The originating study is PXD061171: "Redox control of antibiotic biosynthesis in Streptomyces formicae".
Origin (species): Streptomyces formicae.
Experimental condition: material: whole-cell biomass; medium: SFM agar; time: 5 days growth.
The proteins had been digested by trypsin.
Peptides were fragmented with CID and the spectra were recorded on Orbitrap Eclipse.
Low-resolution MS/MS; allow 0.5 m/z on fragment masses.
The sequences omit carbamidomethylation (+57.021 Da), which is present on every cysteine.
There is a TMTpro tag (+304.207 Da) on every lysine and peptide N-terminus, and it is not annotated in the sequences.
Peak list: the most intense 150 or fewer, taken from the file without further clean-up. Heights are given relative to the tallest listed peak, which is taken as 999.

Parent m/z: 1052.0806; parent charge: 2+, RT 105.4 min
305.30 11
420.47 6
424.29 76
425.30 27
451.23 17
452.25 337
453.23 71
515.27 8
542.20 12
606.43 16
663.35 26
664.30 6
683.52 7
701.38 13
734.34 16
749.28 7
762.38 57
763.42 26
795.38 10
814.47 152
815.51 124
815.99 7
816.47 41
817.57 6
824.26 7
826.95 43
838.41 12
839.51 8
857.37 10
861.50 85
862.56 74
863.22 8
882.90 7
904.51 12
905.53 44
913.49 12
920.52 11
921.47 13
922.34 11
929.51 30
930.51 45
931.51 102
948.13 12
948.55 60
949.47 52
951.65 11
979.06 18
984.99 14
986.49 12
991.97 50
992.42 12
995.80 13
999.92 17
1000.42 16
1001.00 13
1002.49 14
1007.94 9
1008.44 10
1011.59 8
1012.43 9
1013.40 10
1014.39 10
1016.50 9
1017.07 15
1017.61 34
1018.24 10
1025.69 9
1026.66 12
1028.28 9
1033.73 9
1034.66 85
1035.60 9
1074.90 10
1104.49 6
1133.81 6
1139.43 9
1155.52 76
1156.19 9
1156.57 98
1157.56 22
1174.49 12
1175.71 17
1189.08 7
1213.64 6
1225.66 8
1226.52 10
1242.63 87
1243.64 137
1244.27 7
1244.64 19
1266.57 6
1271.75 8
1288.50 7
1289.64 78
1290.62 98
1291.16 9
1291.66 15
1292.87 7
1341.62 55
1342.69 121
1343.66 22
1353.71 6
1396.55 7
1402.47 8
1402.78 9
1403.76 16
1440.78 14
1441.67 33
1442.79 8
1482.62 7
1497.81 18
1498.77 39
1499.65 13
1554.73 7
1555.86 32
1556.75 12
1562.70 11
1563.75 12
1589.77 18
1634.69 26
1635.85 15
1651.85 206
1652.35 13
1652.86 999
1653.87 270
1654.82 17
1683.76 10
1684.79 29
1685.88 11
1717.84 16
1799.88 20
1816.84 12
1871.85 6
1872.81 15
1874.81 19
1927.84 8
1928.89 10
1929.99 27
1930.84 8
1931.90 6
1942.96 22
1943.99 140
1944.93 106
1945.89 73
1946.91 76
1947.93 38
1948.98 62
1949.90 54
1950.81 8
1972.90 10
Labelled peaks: 452.25 is b1; 1651.85 is y15; 814.47 is y6; 931.51 is b7-NH3; 1156.57 is b9-H2O; 1242.63 is y10; 861.50 is b6; 1289.64 is b10; 424.29 is a1; 1155.52 is y9; 453.23 is b1 isotope; 948.55 is b7; 762.38 is b5; 1341.62 is y11; 930.51 is b7-H2O; 1017.61 is a8; 929.51 is y7; 763.42 is b5 isotope; 663.35 is b4; 1157.56 is b9-H2O isotope; 664.30 is b4 isotope
Matches:
1. FPGGVVSPEDLWQVLR | secure, 99%
Modified residues: only the fixed ones; Precursor error: -0.9 ppm; Intensity explained: 30%; Organism: Streptomyces formicae; Measured neutral mass: 2102.147 Da; Order not fixed by the main ion series: P2-G4, P8-E9, L11-R16